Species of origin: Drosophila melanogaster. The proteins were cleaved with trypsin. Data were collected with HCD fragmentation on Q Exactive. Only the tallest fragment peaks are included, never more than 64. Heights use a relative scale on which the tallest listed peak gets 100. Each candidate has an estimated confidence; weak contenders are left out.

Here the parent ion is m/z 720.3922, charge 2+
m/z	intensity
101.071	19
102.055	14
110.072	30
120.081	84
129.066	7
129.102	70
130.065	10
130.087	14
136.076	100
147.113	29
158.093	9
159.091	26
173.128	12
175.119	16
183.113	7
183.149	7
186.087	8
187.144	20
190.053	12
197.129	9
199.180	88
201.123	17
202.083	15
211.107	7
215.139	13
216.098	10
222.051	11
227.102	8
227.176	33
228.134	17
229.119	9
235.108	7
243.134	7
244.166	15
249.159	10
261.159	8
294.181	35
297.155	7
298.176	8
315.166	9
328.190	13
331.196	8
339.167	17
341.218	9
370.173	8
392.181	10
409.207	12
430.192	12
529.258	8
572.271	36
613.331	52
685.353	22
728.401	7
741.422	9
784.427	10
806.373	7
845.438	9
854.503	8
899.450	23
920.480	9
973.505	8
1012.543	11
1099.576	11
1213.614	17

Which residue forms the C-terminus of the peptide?
Lysine, written K.

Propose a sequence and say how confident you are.
LLNSLDVIYDFK
Probability: 0.99
Next best: none in contention

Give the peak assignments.
| m/z | ion |
|---|---|
| 120.081 | imm(F) |
| 129.102 | y1-H2O |
| 130.087 | y1-NH3 |
| 136.076 | imm(Y) |
| 147.113 | y1 |
| 173.128 | int. SL-CO |
| 183.113 | int. SL-H2O |
| 199.180 | a2 |
| 201.123 | int. SL |
| 202.083 | int. NS |
| 227.176 | b2 |
| 228.134 | int. LN |
| 229.119 | int. LD |
| 294.181 | y2 |
| 297.155 | int. LNS-H2O |
| 315.166 | int. LNS |
| 328.190 | int. LDV |
| 341.218 | b3 |
| 392.181 | y3-NH3 |
| 409.207 | y3 |
| 430.192 | int. NSLD |
| 572.271 | y4 |
| 685.353 | y5 |
| 784.427 | y6 |
| 899.450 | y7 |
| 1012.543 | y8 |
| 1099.576 | y9 |
| 1213.614 | y10 |

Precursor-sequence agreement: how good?
Theory gives m/z 720.3927; the error is then -0.6 ppm.

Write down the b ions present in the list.
b2 and b3.

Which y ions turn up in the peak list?
y1, y2, y3, y4, y5, y6, y7, y8, y9 and y10.

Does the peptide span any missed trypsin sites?
No site was missed.